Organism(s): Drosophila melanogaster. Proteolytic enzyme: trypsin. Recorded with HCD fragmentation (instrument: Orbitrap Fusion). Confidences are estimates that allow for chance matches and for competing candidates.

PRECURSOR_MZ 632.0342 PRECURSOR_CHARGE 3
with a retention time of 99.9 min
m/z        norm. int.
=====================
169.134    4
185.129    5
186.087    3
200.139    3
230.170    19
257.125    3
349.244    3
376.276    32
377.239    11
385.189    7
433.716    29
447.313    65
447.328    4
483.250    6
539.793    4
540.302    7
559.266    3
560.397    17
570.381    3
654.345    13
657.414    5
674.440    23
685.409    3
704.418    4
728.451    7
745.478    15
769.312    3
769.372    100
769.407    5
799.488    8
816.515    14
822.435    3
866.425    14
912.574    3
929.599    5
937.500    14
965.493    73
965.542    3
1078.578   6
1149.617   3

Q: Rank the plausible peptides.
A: (tmt)-FYNDPVIAANLAK(tmt)
Chance of being right: 0.99
Other possibilities: none in contention

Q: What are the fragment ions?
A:
185.129,int(IA)
186.087,int(AN)
230.170,cleaved tag
257.125,int(AAN)
349.244,a1
376.276,y1
377.239,b1
447.313,y2
540.302,b2
560.397,y3
654.345,b3
657.414,y4-NH3
674.440,y4
728.451,y5-NH3
745.478,y5
769.372,b4
799.488,y6-NH3
816.515,y6
866.425,b5
912.574,y7-NH3
929.599,y7
937.500,a6
965.493,b6
1078.578,b7
1149.617,b8

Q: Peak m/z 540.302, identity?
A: The m/z 540.302 peak is b2, meaning the first 2 residues (FY), charge 1+.